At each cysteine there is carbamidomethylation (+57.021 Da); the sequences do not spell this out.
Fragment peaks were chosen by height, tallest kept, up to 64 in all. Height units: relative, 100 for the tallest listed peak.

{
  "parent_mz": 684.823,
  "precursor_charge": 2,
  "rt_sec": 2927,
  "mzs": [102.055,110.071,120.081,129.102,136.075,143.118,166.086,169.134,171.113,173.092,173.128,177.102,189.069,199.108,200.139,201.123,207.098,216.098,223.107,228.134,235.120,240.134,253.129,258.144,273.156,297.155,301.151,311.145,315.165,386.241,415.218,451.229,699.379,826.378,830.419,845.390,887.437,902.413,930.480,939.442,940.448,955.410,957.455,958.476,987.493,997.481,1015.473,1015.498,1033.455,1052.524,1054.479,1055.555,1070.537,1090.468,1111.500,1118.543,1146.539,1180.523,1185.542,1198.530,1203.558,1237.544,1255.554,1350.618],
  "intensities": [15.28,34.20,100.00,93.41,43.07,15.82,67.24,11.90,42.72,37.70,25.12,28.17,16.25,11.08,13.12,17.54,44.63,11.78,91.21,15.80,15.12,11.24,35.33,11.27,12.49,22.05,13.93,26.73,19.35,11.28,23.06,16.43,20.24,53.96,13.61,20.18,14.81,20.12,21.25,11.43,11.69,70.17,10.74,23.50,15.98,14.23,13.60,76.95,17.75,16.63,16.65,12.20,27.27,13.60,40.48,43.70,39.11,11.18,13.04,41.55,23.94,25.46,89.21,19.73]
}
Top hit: IGSGVERMGAGMGF (confidence 99%)
PTMs: none
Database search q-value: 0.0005
Protein match: Heterogeneous nuclear ribonucleoprotein M (Hnrnpm, Q9D0E1)
Order taken from the database: E6-R7
Fragment matches: 120.081 [immonium F], 223.107 [y2+], 1255.554 [y13+], 1015.498 [b11+], 955.410 [y9+], 166.086 [y1+], 1118.543 [a12+], 171.113 [b2+], 1198.530 [y12+], 1111.500 [y11+], 1146.539 [b12+], 1237.544 [y13-H2O+], 1203.558 [b13+], 958.476 [b10+], 297.155 [b4-H2O+], 930.480 [a10+], 699.379 [b7+], 315.165 [b4+], 1054.479 [y10+], 189.069 [int. MG], 143.118 [a2+], 102.055 [immonium E], 887.437 [b9+], 997.481 [b11-H2O+], 301.151 [int. GSGV], 830.419 [b8+], 1185.542 [b13-H2O+], 258.144 [b3+], 240.134 [b3-H2O+], 1180.523 [y12-H2O+]

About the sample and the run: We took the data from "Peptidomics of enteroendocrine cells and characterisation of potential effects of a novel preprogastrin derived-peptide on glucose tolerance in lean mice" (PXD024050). Organism of origin: Mus musculus. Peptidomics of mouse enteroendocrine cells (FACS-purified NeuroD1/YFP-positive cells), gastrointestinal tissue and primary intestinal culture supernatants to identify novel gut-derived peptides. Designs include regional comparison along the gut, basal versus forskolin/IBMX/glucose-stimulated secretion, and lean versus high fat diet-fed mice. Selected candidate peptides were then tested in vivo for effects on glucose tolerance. Note that the peptides were measured with no protease digestion. Run on Q Exactive.